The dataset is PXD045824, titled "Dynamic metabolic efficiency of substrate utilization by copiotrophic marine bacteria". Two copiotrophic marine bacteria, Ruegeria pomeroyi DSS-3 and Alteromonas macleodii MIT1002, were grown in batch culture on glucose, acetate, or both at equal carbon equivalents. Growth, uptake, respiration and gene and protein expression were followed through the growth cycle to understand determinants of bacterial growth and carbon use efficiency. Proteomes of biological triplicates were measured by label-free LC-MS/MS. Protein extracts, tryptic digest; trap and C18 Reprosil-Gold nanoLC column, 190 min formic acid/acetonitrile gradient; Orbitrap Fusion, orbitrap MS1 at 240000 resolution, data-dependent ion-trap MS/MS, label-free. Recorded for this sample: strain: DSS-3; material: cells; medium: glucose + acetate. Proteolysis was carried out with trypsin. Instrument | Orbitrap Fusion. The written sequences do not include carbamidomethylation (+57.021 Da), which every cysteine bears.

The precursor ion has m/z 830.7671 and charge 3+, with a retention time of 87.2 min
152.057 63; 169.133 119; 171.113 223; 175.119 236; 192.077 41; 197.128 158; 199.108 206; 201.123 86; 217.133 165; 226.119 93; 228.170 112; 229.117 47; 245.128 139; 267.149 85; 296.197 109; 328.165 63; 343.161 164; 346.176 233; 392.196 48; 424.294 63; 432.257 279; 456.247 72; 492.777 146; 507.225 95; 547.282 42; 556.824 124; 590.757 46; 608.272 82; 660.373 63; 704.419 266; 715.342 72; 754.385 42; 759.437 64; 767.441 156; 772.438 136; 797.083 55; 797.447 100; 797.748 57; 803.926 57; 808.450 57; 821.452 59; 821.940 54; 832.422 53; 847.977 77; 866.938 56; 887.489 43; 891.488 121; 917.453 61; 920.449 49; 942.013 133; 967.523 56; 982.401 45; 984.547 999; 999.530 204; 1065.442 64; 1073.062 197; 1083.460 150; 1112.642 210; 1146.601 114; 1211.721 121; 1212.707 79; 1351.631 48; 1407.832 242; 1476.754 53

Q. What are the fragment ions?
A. y1 +R = 175.119, y3 +KE = 432.257, y4 +D = 547.282, y5 +L = 660.373, y6 +V = 759.437, y7 +Q = 887.489, y8 +P = 984.547, y8++ = 492.777, y9 +K = 1112.642, y9++ = 556.824, y10 +V = 1211.721, y12 +PV = 1407.832, y12++ = 704.419, y14++ +GE = 797.447, y15++ +T = 847.977, y16++ +S = 891.488, y17++ +T = 942.013, y18++ +D = 999.530, y19++ +F = 1073.062, y20++ +F = 1146.601, y21+++ +P = 797.083, b2 +TP = 199.108, b3 +F = 346.176, b5 +FD = 608.272, b10 = 1083.460, y8-NH3 = 967.523, b3-H2O = 328.165, b10-H2O = 1065.442, a2 = 171.113, internal PV-CO = 169.133, internal PV = 197.128, internal LD-CO = 201.123, internal PF-CO = 217.133, internal PQ = 226.119, internal VK = 228.170, internal LD = 229.117, internal PF = 245.128, internal PVV = 296.197, internal PFF = 392.196, internal PVVK = 424.294, internal QVLD = 456.247, internal PFFD = 507.225

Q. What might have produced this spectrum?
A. TPFFDTSTGEPVVKPQVLDKER, probability 0.99